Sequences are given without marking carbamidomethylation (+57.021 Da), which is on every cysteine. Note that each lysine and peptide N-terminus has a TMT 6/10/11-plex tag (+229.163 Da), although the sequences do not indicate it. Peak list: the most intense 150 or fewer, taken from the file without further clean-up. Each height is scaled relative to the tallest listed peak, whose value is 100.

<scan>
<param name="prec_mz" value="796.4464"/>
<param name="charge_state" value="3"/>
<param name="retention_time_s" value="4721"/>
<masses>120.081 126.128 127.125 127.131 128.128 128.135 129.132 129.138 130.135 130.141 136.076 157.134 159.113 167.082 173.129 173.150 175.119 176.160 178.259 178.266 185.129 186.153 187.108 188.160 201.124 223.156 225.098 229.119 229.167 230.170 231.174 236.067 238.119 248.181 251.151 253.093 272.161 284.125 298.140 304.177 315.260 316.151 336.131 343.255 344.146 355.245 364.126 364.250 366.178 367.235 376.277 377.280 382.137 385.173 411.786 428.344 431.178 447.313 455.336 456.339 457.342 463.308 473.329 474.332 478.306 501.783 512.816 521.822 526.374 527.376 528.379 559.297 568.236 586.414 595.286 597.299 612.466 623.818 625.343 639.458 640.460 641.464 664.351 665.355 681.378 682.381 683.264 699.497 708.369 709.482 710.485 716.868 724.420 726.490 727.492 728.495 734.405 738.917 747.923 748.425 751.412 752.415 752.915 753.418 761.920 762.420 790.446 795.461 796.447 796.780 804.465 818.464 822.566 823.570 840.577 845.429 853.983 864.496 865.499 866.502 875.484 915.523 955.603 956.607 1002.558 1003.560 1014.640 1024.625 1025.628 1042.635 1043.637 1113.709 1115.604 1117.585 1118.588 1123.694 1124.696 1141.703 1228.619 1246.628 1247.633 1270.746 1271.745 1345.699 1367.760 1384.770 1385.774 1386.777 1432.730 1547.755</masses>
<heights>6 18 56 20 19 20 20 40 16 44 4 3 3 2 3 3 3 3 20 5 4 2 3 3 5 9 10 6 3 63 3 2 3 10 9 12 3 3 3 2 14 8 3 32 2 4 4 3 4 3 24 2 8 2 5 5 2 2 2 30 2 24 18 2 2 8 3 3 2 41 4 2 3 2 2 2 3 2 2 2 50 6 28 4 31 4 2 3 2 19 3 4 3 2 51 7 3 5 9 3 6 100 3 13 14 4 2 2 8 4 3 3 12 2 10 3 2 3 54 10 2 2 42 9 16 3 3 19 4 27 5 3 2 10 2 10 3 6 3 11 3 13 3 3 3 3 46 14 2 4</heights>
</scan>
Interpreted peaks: reporter at 126.128, reporter at 127.125, reporter at 127.131, reporter at 128.128, reporter at 128.135, reporter at 129.132, reporter at 129.138, reporter at 130.135, reporter at 130.141, internal-IA-CO at 157.134, internal-SV-CO at 159.113, internal-LS-CO at 173.129, internal-IA at 185.129, internal-SV at 187.108, internal-LS at 201.124, y_2-H2O 2+ at 223.156, internal-DH-CO at 225.098, internal-ID at 229.119, tag ion at 230.170, tag ion isotope at 231.174, internal-HL at 251.151, internal-DH at 253.093, internal-ALS at 272.161, internal-SID-H2O at 298.140, a_1 at 315.260, internal-SID at 316.151, b_1 at 343.255, internal-VED at 344.146, internal-EDH-H2O at 364.126, internal-DHL at 366.178, y_1 at 376.277, y_1 isotope at 377.280, internal-EDH at 382.137, a_2 at 428.344, internal-DSVE at 431.178, b_2 at 456.339, b_2 isotope at 457.342, y_2 at 463.308, y_6 2+ at 501.783, b_3 at 527.376, b_3 isotope at 528.379, y_7 2+ at 559.297, a_4 at 612.466, y_8 2+ at 623.818, b_4 at 640.460, b_4 isotope at 641.464, y_3-NH3 at 664.351, y_3-NH3 isotope at 665.355, y_3 at 681.378, y_3 isotope at 682.381, a_5 at 699.497, b_5-H2O at 709.482, b_5-H2O isotope at 710.485, y_10 2+ at 716.868, b_5 at 727.492, b_5 isotope at 728.495, y_4-H2O at 734.405, y_4 at 752.415, y_4 isotope at 753.418, b_12 2+ at 761.920, b_12 2+ isotope at 762.420, p-H2O 3+ at 790.446, p 3+ at 796.447, p 3+ isotope at 796.780, b_13 2+ at 818.464, b_6-H2O at 822.566, b_6-H2O isotope at 823.570, b_6 at 840.577, b_14 2+ at 853.983, y_5 at 865.499, y_5 isotope at 866.502, b_7 at 955.603, b_7 isotope at 956.607, y_6 at 1002.558, y_6 isotope at 1003.560, a_8 at 1014.640, b_8-H2O at 1024.625, b_8-H2O isotope at 1025.628, b_8 at 1042.635, b_8 isotope at 1043.637, a_9 at 1113.709, y_7 at 1117.585, y_7 isotope at 1118.588, b_9-H2O at 1123.694, b_9-H2O isotope at 1124.696, b_9 at 1141.703, y_8-H2O at 1228.619, y_8 at 1246.628, y_8 isotope at 1247.633, b_10 at 1270.746, b_10 isotope at 1271.745, y_9 at 1345.699, b_11-H2O at 1367.760, b_11 at 1385.774, b_11 isotope at 1386.777, y_10 at 1432.730, y_11 at 1547.755
Proposed sequence: LIALSIDSVEDHLAW[Dioxidation]SK
Estimated probability: 90%
Not ruled out: none found
Modifications: dioxidation on W15 | Molecular formula: C102[13C]8H177N23[15N]2O33 | Mass error: +1.0 ppm | Explained intensity: 87% | Backbone bonds with an ion: 16 of 16 | Precursor neutral mass: 2386.317 Da | Residues whose order the peaks leave open: none

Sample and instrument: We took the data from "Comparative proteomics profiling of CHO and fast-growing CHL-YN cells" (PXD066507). The sample originates from Cricetulus griseus. Conditions of this sample: tmt channels: CHO-K1-IgG cells, CHL-YN-IgG cells, lung tissue (triplicates); fraction: 24. Proteins were cut into peptides with trypsin. Which instrument and fragmentation? Orbitrap Fusion Lumos and HCD.